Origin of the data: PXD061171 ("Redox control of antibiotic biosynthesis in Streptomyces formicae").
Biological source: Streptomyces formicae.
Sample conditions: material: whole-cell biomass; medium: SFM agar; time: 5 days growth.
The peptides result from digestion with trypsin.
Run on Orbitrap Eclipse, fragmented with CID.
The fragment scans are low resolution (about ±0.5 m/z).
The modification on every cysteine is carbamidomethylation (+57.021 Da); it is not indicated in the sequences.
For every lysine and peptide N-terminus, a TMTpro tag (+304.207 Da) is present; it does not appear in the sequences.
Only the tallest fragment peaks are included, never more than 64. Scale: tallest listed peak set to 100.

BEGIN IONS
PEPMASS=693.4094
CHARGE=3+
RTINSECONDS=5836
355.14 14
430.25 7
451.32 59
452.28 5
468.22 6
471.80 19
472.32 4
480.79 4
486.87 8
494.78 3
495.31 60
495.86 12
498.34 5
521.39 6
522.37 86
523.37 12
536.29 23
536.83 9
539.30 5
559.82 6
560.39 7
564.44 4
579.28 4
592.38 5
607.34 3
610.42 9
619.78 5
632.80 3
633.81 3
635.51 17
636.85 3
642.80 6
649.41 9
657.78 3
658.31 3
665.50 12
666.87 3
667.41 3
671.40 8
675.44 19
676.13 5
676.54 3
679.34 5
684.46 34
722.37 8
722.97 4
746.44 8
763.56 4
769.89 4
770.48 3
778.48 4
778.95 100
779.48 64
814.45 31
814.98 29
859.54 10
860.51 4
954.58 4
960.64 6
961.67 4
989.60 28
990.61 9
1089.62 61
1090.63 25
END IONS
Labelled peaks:
* 451.32 = y1
* 452.28 = y1 13C
* 471.80 = b6-18(2+)
* 480.79 = b6(2+)
* 495.31 = y6(2+)
* 522.37 = y2
* 523.37 = y2 13C
* 536.29 = b7-18(2+)
* 559.82 = y7(2+)
* 560.39 = b3
* 610.42 = y8(2+)
* 635.51 = y3
* 649.41 = b9-18(2+)
* 666.87 = y9(2+)
* 722.37 = b10(2+)
* 746.44 = b4
* 763.56 = y4
* 778.95 = b11(2+)
* 814.45 = b12(2+)
* 859.54 = b5
* 860.51 = b5 13C
* 960.64 = b6
* 961.67 = b6 13C
* 989.60 = y6
* 990.61 = y6 13C
* 1089.62 = b7
* 1090.63 = b7 13C
Likeliest peptide: LAAWLTEPEQLAK - 0.99
Mods: only the fixed ones
Calculated monoisotopic mass: 2077.2069 Da
Precursor mass error: -0.2 ppm
Matched intensity: 66%
Backbone bonds with an ion: 9 of 12